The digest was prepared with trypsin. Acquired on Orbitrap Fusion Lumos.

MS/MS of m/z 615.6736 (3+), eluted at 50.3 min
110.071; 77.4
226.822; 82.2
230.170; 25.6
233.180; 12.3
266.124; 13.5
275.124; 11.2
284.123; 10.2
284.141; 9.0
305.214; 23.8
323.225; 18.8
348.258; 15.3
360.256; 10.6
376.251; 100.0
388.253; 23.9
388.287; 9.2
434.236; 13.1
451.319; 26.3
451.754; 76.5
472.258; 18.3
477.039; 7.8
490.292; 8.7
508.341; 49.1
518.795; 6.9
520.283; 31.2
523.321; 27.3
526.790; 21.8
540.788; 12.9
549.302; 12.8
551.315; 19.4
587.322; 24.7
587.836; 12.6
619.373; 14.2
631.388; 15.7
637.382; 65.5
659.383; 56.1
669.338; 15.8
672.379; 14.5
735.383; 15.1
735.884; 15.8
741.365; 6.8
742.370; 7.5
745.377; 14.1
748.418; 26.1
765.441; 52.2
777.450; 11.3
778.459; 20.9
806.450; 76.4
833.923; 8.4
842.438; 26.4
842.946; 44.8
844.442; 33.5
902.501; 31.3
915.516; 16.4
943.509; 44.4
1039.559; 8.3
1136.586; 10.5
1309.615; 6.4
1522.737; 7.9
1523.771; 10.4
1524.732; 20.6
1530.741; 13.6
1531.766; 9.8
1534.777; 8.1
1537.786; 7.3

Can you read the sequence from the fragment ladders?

For precursor m/z 615.6736 and charge 3+: neutral mass 1843.999 Da.

With water plus a proton (19.018) as the starting point, the y ladder from the C-terminus reads:
y1 451.319: +432.301 = K(+304.21)
y2 508.341: +57.022 = G
y3 637.382: +129.041 = E
y4 765.441: +128.059 = Q
y5 902.501: +137.060 = H
y6 1039.559: +137.058 = H
Going from the last y ion to the whole peptide (MH+): 805.45 = a gap, not read here

Reading from the N-terminal end, the b series starts at a proton (1.007):
b1 376.251: +375.244 = A with the terminal +304.21
b3 659.383: +283.132 = possibly P + W (order not shown)
b4 806.450: +147.067 = F
b5 943.509: +137.059 = H

Together the steps give [TMTpro]-A{283.132}FHHQEGK[TMTpro], with each open stretch written as its mass.

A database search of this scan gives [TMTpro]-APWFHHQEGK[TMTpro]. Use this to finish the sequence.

Gap 283.132 -> PW (283.132)
Peptide mass: 1843.998 Da (calculated).

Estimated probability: 99%
Peak labels: {"110.071": "H immonium", "266.124": "internal HQ", "275.124": "internal HH", "284.141": "internal PW", "305.214": "cleaved tag", "348.258": "a1+", "376.251": "b1+", "451.319": "y1+", "451.754": "y5++", "472.258": "b5++", "508.341": "y2+", "520.283": "y6++", "540.788": "b6++", "619.373": "y3-H2O+", "631.388": "a3+", "637.382": "y3+", "659.383": "b3+", "669.338": "b8++", "735.383": "y9++", "735.884": "y9++ M+1", "748.418": "y4-NH3+", "765.441": "y4+", "778.459": "a4+", "806.450": "b4+", "902.501": "y5+", "915.516": "a5+", "943.509": "b5+", "1039.559": "y6+"}